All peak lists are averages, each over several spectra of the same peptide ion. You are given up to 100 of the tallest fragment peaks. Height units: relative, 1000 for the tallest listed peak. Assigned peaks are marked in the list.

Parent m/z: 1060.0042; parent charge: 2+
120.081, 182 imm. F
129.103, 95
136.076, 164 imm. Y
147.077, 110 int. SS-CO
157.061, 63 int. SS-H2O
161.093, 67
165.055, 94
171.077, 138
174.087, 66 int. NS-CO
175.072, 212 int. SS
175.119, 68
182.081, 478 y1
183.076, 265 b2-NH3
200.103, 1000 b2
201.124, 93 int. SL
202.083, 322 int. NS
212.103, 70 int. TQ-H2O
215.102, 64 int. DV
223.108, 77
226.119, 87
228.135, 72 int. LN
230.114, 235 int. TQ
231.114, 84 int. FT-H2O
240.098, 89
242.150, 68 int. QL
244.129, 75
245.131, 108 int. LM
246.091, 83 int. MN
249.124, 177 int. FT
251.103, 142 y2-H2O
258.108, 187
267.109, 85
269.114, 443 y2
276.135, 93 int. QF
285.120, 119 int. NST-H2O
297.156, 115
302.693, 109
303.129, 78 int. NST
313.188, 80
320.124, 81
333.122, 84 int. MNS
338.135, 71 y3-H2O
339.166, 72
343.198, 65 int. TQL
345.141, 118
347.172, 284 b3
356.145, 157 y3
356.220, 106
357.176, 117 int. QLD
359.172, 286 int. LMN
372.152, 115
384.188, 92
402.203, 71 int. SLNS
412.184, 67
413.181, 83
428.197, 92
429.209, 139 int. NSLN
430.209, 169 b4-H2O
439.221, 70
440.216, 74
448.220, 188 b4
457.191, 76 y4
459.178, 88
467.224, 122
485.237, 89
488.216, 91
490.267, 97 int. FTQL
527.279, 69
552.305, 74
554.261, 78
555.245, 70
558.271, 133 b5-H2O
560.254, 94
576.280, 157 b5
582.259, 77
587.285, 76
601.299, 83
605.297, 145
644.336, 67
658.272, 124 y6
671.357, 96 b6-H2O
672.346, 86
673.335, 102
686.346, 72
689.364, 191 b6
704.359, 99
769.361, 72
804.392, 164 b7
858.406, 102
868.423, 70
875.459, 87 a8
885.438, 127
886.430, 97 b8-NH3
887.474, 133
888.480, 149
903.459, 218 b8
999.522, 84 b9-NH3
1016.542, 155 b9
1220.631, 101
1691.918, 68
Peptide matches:
* AQFTQLDVLMNSLNSTSSY (prob. 99%)
Elemental formula: C91H143N23O33S
Order not fixed by the main ion series: A1-Q2, M10-L13, N14-S15

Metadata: The sample material stems from Escherichia coli. The method of fragmentation was HCD.